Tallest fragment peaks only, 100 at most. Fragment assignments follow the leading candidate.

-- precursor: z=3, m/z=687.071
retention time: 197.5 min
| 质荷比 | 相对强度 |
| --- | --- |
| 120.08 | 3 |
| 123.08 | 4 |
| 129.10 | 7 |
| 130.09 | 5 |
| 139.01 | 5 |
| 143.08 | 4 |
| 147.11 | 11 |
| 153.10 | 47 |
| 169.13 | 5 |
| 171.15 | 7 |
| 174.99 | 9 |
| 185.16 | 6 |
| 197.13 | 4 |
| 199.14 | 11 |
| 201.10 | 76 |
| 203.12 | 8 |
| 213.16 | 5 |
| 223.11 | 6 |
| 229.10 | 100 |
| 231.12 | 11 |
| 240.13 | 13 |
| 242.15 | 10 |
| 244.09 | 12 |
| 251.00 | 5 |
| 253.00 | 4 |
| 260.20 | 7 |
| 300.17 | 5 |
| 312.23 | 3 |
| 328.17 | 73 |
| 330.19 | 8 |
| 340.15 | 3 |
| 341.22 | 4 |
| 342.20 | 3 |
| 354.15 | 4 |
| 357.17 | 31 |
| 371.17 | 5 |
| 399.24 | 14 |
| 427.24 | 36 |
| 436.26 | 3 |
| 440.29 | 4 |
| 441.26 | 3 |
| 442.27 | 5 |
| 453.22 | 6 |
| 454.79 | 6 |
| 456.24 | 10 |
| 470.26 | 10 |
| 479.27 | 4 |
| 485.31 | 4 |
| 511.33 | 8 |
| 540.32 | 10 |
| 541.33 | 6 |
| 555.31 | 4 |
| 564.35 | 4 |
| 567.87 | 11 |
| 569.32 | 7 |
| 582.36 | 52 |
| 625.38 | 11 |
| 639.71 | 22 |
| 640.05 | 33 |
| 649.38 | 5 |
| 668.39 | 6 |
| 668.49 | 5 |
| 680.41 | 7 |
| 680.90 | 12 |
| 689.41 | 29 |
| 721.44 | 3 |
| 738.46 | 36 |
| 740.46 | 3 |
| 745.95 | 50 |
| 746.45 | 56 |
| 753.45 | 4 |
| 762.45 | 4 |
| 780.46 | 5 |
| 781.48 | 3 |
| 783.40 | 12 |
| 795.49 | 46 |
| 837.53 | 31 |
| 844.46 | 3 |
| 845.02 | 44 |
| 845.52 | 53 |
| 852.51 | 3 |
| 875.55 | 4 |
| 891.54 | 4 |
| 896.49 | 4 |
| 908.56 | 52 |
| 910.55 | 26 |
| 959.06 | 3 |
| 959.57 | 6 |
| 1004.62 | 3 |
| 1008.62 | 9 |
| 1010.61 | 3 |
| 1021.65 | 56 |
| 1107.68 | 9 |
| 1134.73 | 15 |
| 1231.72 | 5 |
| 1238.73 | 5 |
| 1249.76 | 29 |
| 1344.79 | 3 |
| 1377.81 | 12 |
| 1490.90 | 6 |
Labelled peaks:
147.11,y1 +K
260.20,y2 +I
485.31,y4 +PQ
582.36,y5 +P
738.46,y6 +R
837.53,y7 +V
908.56,y8 +A
454.79,y8++
1021.65,y9 +L
511.33,y9++
1134.73,y10 +I
567.87,y10++
1249.76,y11 +D
625.38,y11++
1377.81,y12 +Q
689.41,y12++
1490.90,y13 +L
745.95,y13++
795.49,y14++ +V
845.02,y15++ +V
910.55,y16++ +M
959.06,y17++ +P
639.71,y17+++
143.08,b1 +(carb)-V
240.13,b2 +P
371.17,b3 +M
129.10,y1-H2O
130.09,y1-NH3
721.44,y6-NH3
891.54,y8-NH3
1004.62,y9-NH3
680.41,y12-H2O++
680.90,y12-NH3++
171.15,internal VV-CO
185.16,internal VL-CO
199.14,internal VV
201.10,internal PM-CO
203.12,internal MV-CO
213.16,internal VL
229.10,internal PM
231.12,internal MV
242.15,internal LQ
244.09,internal QD
312.23,internal VVL
328.17,internal PMV
330.19,internal MVV
341.22,internal VLQ
342.20,internal DIL
357.17,internal LQD
427.24,internal PMVV
436.26,internal PPQI
440.29,internal VVLQ
456.24,internal VLQD
470.26,internal LQDI
479.27,internal RPPQ
540.32,internal PMVVL
640.05,y17+++ iso1
746.45,y13++ iso1
845.52,y15++ iso1
959.57,y17++ iso1
Likeliest peptide: (carb)-VPMVVLQDILAVRPPQIK
Estimated probability: 0.99
Runners-up: nothing close
PTMs: carbamylation on the N-terminus
Molecular formula: C94H163N25O24S
Calculated mass: 2058.2024 Da
Backbone bonds with an ion: 16 of 17
Protein match: Chromatin assembly factor 1 subunit A (CHAF1A, Q13111)
Position in protein: 237-254
Species: Homo sapiens

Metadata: Organism of origin: Homo sapiens. Conditions of this sample: run type: fraction series; strain: HEK293; material: cells; dose: 1 mg peptide; fraction: 04. The protease here was trypsin. Spectra were acquired by HCD fragmentation.